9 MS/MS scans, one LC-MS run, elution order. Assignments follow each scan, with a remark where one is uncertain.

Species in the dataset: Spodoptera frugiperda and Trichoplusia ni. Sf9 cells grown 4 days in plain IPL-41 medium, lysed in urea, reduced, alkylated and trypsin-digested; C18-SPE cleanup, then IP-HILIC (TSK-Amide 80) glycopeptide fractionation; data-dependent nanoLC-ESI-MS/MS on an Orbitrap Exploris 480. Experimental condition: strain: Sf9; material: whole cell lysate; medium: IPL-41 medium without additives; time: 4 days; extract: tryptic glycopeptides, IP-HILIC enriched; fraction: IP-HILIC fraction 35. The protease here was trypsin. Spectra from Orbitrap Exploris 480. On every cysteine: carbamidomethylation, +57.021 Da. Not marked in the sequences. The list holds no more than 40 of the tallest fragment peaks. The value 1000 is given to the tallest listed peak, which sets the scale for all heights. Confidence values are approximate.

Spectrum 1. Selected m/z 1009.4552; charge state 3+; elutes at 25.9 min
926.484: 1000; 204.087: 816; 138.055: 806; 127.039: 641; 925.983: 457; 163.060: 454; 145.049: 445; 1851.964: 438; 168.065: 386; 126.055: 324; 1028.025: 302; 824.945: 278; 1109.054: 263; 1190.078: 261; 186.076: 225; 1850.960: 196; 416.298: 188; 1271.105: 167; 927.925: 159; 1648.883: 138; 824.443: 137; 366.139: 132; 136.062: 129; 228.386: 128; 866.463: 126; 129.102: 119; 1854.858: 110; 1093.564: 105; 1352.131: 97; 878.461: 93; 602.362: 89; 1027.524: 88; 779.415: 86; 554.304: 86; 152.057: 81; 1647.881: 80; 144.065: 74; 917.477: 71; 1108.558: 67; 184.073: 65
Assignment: KAAAN(HexNAc2Hex6)VTQFDADLRK 0.90
Calculated monoisotopic mass: 3025.3497 Da
Precursor mass error: -2.0 ppm
Peak assignments: 926.484 = Y1^2+i, 204.087 = HexNAc, 138.055 = HexNAc fragment, 925.983 = Y1^2, 168.065 = HexNAc-2H2O, 186.076 = HexNAc-H2O, 1850.960 = Y1, 416.298 = y3, 1648.883 = Y0+i, 824.443 = Y0^2, 366.139 = HexHexNAc, 129.102 = y1-H2O, 1093.564 = y9, 602.362 = y5, 1027.524 = Y2^2, 1647.881 = Y0, 144.065 = HexNAc fragment, 1108.558 = Y3^2

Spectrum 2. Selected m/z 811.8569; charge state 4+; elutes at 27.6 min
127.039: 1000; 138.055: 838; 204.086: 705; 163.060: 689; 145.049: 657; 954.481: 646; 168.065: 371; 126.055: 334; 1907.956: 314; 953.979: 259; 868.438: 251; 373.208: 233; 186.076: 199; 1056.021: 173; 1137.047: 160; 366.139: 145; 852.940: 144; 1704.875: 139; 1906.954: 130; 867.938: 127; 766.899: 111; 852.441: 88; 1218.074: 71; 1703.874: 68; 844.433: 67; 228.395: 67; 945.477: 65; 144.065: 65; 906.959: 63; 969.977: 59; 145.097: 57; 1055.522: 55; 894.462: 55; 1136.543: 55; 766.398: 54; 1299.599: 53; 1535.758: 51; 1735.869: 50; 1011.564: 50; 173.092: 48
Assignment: none found

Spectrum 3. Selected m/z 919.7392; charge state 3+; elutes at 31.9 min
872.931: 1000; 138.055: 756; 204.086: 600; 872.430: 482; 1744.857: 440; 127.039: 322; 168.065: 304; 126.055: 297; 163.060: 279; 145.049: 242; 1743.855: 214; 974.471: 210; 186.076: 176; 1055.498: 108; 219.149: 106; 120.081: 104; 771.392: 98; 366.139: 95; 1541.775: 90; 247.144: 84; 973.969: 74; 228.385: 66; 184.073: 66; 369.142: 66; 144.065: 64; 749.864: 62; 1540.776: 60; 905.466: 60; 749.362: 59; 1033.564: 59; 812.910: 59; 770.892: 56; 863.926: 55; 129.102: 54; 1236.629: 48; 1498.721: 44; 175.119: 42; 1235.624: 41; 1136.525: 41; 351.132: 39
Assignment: no peptide assigned

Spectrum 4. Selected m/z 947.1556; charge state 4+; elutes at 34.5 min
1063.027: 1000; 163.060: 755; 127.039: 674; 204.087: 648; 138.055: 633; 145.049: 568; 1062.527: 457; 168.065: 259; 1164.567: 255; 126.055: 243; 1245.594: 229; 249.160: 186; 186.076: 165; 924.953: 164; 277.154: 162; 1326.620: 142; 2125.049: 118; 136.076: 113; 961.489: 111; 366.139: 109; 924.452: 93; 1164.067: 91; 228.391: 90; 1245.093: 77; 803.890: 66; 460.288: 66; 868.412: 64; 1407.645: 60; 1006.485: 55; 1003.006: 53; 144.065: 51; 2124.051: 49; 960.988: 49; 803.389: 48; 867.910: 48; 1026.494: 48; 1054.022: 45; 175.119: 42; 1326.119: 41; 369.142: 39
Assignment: no peptide assigned

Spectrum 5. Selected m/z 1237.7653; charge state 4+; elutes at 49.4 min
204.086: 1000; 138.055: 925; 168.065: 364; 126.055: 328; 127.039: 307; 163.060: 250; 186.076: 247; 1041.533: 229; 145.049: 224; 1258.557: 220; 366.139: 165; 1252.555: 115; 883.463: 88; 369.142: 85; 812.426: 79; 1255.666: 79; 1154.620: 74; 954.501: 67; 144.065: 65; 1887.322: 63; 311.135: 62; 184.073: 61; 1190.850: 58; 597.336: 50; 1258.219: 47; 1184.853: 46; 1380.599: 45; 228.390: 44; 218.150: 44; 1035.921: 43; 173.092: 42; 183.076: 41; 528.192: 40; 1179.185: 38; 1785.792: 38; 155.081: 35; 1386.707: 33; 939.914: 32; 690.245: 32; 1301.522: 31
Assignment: unidentified

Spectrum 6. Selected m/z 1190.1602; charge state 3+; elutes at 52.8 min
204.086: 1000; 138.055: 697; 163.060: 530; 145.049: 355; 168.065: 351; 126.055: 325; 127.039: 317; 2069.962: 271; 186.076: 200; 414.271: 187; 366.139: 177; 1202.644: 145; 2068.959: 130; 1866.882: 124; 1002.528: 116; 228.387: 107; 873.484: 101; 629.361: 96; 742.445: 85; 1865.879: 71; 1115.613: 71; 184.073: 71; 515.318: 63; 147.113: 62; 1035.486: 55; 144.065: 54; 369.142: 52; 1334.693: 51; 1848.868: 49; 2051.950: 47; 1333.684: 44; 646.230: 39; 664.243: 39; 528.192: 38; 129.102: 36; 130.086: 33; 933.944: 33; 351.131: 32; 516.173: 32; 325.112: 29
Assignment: EMSAN(HexNAc2Hex8)MSLEMLNTPAVK 0.90
Calculated monoisotopic mass: 3567.4546 Da
Precursor mass error: +1.2 ppm
Peak assignments: 204.086 = HexNAc, 138.055 = HexNAc fragment, 168.065 = HexNAc-2H2O, 2069.962 = Y1+i, 186.076 = HexNAc-H2O, 414.271 = y4, 366.139 = HexHexNAc, 1202.644 = y11, 2068.959 = Y1, 1866.882 = Y0+i, 1002.528 = y9, 873.484 = y8, 629.361 = y6, 742.445 = y7, 1865.879 = Y0, 1115.613 = y10, 515.318 = y5, 147.113 = y1, 144.065 = HexNAc fragment, 1334.693 = y12+i, 1333.684 = y12, 646.230 = b6-H2O, 664.243 = b6, 528.192 = Hex2HexNAc, 129.102 = y1-H2O, 130.086 = y1-NH3, 516.173 = b5-NH3

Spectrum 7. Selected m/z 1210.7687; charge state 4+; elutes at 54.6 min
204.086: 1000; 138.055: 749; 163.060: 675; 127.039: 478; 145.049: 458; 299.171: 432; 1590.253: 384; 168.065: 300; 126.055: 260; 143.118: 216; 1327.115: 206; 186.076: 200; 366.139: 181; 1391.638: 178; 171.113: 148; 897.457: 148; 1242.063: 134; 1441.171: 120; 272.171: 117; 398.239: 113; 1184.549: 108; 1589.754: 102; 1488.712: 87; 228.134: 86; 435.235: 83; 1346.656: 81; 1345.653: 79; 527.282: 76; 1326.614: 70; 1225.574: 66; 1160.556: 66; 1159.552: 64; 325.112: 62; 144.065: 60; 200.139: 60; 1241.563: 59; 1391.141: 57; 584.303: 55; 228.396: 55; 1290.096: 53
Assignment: no reliable match

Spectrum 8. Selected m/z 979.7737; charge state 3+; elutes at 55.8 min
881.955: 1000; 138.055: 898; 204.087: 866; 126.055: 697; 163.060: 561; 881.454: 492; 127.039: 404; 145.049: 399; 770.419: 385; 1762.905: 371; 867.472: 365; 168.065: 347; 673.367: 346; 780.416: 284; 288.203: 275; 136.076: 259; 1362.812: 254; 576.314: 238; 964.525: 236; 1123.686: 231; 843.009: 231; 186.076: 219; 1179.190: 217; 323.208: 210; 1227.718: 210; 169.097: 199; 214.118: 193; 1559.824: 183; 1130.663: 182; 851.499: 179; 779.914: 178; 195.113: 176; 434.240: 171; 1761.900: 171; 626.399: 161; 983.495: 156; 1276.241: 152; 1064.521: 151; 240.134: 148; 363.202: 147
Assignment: no reliable match

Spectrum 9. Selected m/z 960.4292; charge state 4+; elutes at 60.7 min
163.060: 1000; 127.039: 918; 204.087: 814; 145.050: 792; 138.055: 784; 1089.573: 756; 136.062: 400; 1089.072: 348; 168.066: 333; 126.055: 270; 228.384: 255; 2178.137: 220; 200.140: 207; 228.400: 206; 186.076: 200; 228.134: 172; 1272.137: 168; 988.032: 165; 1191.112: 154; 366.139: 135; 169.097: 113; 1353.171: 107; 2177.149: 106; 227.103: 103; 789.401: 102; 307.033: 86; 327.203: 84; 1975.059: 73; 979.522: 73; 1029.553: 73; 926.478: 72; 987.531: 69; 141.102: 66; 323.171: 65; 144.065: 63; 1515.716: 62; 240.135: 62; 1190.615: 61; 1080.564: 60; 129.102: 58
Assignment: NLVNLQYLN(HexNAc2Hex9)ISHNYIR 0.90
Calculated monoisotopic mass: 3837.6825 Da
Precursor mass error: +1.4 ppm
Peak assignments: 204.087 = HexNAc, 138.055 = HexNAc fragment, 1089.573 = Y1^2+i, 1089.072 = Y1^2, 168.066 = HexNAc-2H2O, 2178.137 = Y1+i, 200.140 = a2, 186.076 = HexNAc-H2O, 228.134 = b2, 1191.112 = Y2^2+i, 366.139 = HexHexNAc, 2177.149 = Y1, 789.401 = y6, 327.203 = b3, 987.531 = Y0^2, 144.065 = HexNAc fragment, 1190.615 = Y2^2